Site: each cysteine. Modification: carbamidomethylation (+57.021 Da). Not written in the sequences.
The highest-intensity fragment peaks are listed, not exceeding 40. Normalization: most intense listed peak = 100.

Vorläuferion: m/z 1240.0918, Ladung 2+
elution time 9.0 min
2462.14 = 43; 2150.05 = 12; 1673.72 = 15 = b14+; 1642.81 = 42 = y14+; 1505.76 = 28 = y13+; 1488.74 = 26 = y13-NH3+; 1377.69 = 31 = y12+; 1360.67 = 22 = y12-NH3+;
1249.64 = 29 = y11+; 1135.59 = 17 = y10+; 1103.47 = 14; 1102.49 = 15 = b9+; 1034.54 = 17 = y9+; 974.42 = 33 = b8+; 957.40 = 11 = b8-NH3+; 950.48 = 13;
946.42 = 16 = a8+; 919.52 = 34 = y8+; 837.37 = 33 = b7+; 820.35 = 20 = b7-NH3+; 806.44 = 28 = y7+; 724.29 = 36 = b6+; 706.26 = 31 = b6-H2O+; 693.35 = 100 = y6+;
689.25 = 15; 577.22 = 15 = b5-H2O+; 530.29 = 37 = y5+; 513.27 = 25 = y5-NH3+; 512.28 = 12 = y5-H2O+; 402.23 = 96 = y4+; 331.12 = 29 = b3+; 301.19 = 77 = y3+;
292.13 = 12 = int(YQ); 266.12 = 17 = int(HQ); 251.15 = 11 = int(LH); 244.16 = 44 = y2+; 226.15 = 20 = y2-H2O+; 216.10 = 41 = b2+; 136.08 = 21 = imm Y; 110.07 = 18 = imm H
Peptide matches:
1. NTDYTELHQQNTDLIYQTGPK 0.99
Mods: none
Molecular formula: C107H163N29O39
Calculated mass: 2478.1663 Da
Precursor error: +1.1 ppm

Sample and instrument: The digestion used trypsin. Mass spectrometer used: Orbitrap Fusion Lumos.